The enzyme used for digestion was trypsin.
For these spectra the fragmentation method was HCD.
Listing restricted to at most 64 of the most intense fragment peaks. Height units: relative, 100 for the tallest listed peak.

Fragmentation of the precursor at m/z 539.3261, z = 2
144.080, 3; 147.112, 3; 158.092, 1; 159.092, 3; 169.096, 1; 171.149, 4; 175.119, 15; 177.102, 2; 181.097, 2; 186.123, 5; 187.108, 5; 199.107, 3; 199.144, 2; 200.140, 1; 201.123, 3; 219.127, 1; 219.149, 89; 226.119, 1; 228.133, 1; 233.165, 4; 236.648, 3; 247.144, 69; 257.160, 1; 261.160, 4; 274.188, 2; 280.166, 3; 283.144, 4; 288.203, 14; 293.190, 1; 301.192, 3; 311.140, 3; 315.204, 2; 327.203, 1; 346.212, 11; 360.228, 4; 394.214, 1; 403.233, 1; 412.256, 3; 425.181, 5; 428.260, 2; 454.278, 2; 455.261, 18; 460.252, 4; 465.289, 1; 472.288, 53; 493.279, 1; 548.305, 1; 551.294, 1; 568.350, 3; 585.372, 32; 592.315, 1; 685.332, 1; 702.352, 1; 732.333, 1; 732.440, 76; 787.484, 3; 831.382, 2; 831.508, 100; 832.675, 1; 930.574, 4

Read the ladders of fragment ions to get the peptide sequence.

Precursor: m/z 539.3261; charge: 2+; neutral mass: 1076.638 Da.

Beginning at water plus a proton (19.018), read the y ions from the C-terminus:
y1 175.119: +156.101 = R
y2 274.188: +99.069 = V
y4 472.288: +198.100 = a gap consistent with P + T
y5 585.372: +113.084 = L/I
y6 732.440: +147.068 = F
y7 831.508: +99.068 = V
y8 930.574: +99.066 = V
Delta (MH+ - last y): 147.07 = F

b ions in order from the N-terminus, measured from a proton (1.007):
b2 247.144: +246.137 = a gap consistent with F + V
b3 346.212: +99.068 = V
b4 493.279: +147.067 = F

Putting the steps together: FVVFL(198.100 Da)VR. This is not a full sequence. Read L as L or I.

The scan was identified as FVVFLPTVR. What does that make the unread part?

198.100 Da is PT, whose residues add up to 198.100.
The peptide's calculated mass is 1076.638 Da.

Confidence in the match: 0.99
Peak identities:
158.09,y1-NH3
171.15,int VV-CO
175.12,y1
181.10,int PT-H2O
199.11,int PT
199.14,int VV
201.12,int TV
219.15,a2
228.13,y4-NH3^2
233.17,int FL-CO
236.65,y4^2
247.14,b2
257.16,y2-NH3
261.16,int FL
274.19,y2
293.19,y5^2
346.21,b3
360.23,int VFL
454.28,y4-H2O
455.26,y4-NH3
465.29,a4
472.29,y4
493.28,b4
568.35,y5-NH3
585.37,y5
732.44,y6
831.51,y7
930.57,y8